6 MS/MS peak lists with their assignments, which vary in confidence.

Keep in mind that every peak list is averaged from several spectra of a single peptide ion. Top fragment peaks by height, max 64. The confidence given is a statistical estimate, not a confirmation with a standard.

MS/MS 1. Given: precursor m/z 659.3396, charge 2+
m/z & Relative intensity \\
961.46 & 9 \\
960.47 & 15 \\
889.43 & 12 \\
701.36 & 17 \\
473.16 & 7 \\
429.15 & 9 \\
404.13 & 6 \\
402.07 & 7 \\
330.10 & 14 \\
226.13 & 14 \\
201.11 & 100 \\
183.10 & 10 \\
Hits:
#1 DLEAM(+15.99)ANLSIPK (good, 90%)
Assigned peaks: a2 = 201.11, y2-18 = 226.13, a3 = 330.10, b4 = 429.15, y8 = 889.43, y9 = 960.47

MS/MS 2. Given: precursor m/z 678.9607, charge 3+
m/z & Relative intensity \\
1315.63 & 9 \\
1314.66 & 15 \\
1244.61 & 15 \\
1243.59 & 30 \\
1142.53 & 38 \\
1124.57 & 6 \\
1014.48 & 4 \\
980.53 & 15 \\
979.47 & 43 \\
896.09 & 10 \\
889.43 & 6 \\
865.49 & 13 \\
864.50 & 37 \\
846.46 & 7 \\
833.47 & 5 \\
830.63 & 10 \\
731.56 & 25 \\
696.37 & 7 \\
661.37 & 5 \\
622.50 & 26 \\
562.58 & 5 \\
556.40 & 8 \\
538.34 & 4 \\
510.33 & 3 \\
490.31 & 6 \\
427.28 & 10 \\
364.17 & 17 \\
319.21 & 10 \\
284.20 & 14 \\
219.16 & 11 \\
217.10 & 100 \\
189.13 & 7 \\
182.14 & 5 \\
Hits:
#1 DELSEFATYDGEDHAAHK (good, 90%)
Assigned peaks: a2 = 217.10, y2 = 284.20, b4-18 = 427.28, y9^2 = 490.31, b5-18 = 556.40, y11^2 = 622.50, y6-17 = 661.37, y13^2 = 731.56, y15-18^2 = 830.63, y8-18 = 846.46, y8 = 864.50, y8 iso1 = 865.49, y16^2 = 896.09, y9 = 979.47, y9 iso1 = 980.53, y10-18 = 1124.57, y10 = 1142.53, y11 = 1243.59, y11 iso1 = 1244.61, y12 = 1314.66, y12 iso1 = 1315.63

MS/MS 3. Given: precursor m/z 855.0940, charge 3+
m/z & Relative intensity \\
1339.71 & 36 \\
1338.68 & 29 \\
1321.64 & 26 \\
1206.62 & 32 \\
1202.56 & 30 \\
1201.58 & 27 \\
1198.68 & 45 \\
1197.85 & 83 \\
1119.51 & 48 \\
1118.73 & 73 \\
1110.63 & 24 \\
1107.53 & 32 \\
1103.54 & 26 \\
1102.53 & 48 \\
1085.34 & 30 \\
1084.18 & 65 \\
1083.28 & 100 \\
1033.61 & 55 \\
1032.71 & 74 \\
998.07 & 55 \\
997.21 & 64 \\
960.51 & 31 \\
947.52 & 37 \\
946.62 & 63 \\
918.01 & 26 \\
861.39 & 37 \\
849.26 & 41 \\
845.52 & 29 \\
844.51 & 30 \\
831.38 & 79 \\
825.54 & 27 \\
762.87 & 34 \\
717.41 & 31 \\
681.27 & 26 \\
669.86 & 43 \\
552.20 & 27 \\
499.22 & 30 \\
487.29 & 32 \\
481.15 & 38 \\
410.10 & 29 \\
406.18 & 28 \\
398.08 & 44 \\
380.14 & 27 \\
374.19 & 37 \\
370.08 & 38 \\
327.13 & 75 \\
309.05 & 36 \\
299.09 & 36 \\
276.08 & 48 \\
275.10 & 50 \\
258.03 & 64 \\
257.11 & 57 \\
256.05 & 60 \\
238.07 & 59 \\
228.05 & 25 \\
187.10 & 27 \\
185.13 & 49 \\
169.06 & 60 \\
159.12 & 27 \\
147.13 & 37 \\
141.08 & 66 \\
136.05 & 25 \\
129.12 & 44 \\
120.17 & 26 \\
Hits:
#1 APSAATATGFYSVHVQ(+0.98)EQTELVQK (good, 85%)
#2 APSAATATGFYSVHVQEQ(+0.98)TELVQK (speculative, 15%)
Localization is not certain.
Assigned peaks under the best match: Imm-F = 120.17, Imm-Y = 136.05, a2 = 141.08, y1 = 147.13, b2 = 169.06, a3 = 228.05, b3-18 = 238.07, b3 = 256.05, y2 = 275.10, b4 = 327.13, y3 = 374.19, b5-18 = 380.14, b5 = 398.08, b6-18 = 481.15, y4 = 487.29, b6 = 499.22, b7-18 or y9^2 = 552.20, b14^2 = 681.27, y6 = 717.41, y23^3 = 831.38, prec-18^3 = 849.26, y19^2 = 1083.28, y9 = 1103.54, y22^2 = 1197.85, y10 = 1202.56, y11-18 = 1321.64, y11 = 1339.71

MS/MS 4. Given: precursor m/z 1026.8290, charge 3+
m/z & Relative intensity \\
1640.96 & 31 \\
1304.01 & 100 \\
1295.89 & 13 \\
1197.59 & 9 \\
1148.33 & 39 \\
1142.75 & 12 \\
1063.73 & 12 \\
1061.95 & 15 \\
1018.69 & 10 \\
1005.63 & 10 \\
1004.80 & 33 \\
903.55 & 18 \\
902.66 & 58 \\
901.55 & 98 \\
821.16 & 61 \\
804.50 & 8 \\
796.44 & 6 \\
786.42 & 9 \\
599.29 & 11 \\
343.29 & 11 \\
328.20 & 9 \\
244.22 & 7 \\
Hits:
#1 DLIMPVDGDDGFYPTGNELKPEIVSSNR (good, 90%)
Assigned peaks: y7-18 = 786.42, y7 = 804.50, y15^2 = 821.16, y8 = 901.55, y18^2 = 1004.80, y19^2 = 1061.95, y10 = 1142.75, y21^2 = 1148.33, y24^2 = 1304.01, y15 = 1640.96

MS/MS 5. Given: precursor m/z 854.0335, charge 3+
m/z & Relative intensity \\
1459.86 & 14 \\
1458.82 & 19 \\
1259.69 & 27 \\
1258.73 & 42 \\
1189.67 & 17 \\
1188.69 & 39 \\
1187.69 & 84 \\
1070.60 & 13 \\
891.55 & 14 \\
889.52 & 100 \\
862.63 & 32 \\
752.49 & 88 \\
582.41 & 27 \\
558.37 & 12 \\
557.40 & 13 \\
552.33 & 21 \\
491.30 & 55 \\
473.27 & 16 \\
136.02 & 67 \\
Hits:
#1 DGNSDAYDYTEAAGQIHGLEDYR (good, 90%)
Assigned peaks: Imm-Y = 136.02, y4 = 582.41, y6 = 752.49, y7 = 889.52, y10 = 1187.69, y10 iso1 = 1188.69, y11 = 1258.73, y11 iso1 = 1259.69, y13 = 1458.82, y13 iso1 = 1459.86

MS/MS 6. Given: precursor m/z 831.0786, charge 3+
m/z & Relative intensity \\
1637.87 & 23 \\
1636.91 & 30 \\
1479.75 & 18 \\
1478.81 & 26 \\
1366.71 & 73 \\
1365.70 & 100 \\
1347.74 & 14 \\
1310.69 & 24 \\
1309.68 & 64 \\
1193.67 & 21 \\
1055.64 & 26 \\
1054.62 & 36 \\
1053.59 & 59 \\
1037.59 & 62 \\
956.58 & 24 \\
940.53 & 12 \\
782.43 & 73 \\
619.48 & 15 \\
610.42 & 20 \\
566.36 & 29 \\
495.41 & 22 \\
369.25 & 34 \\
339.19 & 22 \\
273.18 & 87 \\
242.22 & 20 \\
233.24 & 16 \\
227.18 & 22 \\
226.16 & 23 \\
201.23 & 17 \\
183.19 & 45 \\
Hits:
#1 AGASSPLASLGPSSPSAPHFLDGDPR (tentative, 60%)
Assigned peaks: y3-18 = 369.25, b7-18 = 566.36, y8 = 956.58, y9 = 1053.59, y9 iso1 = 1054.62, y11-18 = 1193.67, y16 = 1636.91, y16 iso1 = 1637.87

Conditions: Sample origin: Zea mays. These are HCD spectra. The fragment scans are low resolution (about ±0.5 m/z).